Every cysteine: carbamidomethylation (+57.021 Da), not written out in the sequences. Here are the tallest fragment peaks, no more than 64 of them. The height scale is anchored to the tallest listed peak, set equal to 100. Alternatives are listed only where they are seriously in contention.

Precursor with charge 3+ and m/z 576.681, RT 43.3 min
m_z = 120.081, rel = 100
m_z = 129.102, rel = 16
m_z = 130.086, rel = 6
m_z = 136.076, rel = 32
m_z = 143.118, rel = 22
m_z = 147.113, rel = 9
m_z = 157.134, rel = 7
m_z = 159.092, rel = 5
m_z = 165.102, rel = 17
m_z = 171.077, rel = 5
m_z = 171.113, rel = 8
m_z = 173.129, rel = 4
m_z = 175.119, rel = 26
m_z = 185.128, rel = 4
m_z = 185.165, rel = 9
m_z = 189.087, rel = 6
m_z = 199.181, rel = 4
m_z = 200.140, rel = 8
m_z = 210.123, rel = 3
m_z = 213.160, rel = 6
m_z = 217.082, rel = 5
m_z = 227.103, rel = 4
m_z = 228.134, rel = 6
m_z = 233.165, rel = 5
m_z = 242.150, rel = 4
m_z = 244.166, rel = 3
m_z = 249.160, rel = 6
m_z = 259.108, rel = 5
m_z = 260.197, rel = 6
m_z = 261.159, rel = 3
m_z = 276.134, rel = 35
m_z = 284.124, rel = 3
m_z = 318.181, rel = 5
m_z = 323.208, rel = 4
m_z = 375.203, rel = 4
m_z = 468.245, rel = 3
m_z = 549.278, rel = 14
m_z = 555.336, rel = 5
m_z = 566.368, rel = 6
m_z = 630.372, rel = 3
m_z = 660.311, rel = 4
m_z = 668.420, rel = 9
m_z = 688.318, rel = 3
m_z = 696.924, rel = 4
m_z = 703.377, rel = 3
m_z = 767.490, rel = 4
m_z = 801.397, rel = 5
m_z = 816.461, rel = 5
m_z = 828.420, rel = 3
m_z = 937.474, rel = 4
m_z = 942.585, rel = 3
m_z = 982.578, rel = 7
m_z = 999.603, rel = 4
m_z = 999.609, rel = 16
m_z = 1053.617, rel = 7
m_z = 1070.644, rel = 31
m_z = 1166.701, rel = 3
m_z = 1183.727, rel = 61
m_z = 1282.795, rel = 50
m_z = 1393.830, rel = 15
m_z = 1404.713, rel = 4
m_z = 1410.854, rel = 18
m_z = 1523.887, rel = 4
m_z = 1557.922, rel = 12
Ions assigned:
imm. F	120.08
a2	143.12
LA-CO internal	157.13
b2	171.11
y1	175.12
LA internal	185.13
VL-CO internal	185.17
QV-CO internal	200.14
VL internal	213.16
QV internal	228.13
LF-CO internal	233.17
LQ internal	242.15
LF internal	261.16
FQ internal	276.13
b3	318.18
FQV internal	375.20
y4-NH3	555.34
y5-NH3	668.42
y13-H2O^2	696.92
y6-NH3	767.49
y8	942.59
y9-NH3	982.58
y9	999.60
y10-NH3	1053.62
y10	1070.64
y11-NH3	1166.70
y11	1183.73
y12	1282.80
y13-NH3	1393.83
y13	1410.85
y14	1557.92
Call: GLFQVLAGGTVLQLRR - 0.99
Modifications: none
Molecular formula: C78H134N24O20
Calculated monoisotopic mass: 1727.0206 Da
Neutral mass: 1727.021 Da
Order taken from the database: G1-L2, G9-R15

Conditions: For digestion, trypsin was used. Spectra were acquired on Q Exactive.